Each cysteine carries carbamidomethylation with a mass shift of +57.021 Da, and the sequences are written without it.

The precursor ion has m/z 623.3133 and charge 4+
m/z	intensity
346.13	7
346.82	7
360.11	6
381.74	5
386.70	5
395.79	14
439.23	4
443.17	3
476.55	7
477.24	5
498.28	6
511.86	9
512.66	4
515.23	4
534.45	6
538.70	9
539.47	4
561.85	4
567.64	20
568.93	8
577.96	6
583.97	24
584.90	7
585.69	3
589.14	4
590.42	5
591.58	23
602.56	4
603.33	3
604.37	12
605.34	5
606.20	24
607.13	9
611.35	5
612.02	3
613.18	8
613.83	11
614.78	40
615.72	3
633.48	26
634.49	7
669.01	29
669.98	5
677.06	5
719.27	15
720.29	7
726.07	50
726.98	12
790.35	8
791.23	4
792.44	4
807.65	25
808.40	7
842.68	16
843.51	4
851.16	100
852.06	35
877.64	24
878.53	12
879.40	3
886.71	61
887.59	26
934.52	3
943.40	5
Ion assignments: b(7)++ at 395.79 | y(14)+++ at 538.70 | y(15)+++ at 567.64 | y(10)++ at 583.97 | b(11)-H2O++ at 604.37 | b(5) at 606.20 | b(5) isotope at 607.13 | y(11)++ at 633.48 | y(12)++ at 669.01 | b(6) at 719.27 | b(6) isotope at 720.29 | y(13)++ at 726.07 | b(7) at 790.35 | b(7) isotope at 791.23 | y(14)++ at 807.65 | y(15)++ at 851.16 | y(16)-H2O++ or b(8) at 877.64 | y(16)++ at 886.71
Call: DKDSCIASYNAVVDLHNAELKK (confidence 99%)
Mods: only the fixed ones; Calculated mass: 2489.2220 Da; Precursor mass error: +0.8 ppm; Share of listed intensity explained: 56%; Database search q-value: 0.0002; Order not shown by the fragments: D1-C5, V13-K22

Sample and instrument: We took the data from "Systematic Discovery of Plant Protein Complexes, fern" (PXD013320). Sample: Ceratopteris richardii. Recorded for this sample: run type: fraction series; material: frond extract; extract: native extract, size exclusion chromatography. The sample was digested using trypsin. Data acquired on Orbitrap Fusion. The fragment scans are low resolution (about ±0.5 m/z).